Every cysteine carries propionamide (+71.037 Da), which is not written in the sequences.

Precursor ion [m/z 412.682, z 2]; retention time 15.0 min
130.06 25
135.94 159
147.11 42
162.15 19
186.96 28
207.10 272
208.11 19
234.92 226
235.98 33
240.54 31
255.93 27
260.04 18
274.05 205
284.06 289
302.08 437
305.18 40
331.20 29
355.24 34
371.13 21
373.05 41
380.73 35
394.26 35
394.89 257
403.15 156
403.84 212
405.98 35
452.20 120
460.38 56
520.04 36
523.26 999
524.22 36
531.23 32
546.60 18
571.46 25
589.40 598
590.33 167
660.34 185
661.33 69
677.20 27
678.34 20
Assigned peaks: 147.11 -> y1 +K | 305.18 -> y3 +TG | 452.20 -> y4 +M[Oxidation] | 523.26 -> y5 +A | 302.08 -> b2 +DW | 373.05 -> b3 +A | 520.04 -> b4 +M[Oxidation] | 130.06 -> y1-NH3 | 284.06 -> b2-H2O | 660.34 -> b6-H2O | 274.05 -> a2 | 403.84 -> prec-H2O 2+ | 524.22 -> y5 isotope | 661.33 -> b6-H2O isotope
Peptide: DWAM[Oxidation]TGK
Match probability: 99%
Modified residues: oxidation on M4
Elemental formula: C35H53N9O12S
Theoretical neutral mass: 823.3534 Da
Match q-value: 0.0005
Residues whose order the peaks leave open: D1-W2, T5-G6

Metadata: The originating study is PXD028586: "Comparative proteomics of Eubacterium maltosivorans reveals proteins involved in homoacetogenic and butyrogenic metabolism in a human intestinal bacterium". Sample origin: Eubacterium maltosivorans. enzyme=trypsin. For these measurements the instrument was LTQ Orbitrap and fragmentation was done by CID. Fragment masses are of low resolution, good to about 0.5 m/z.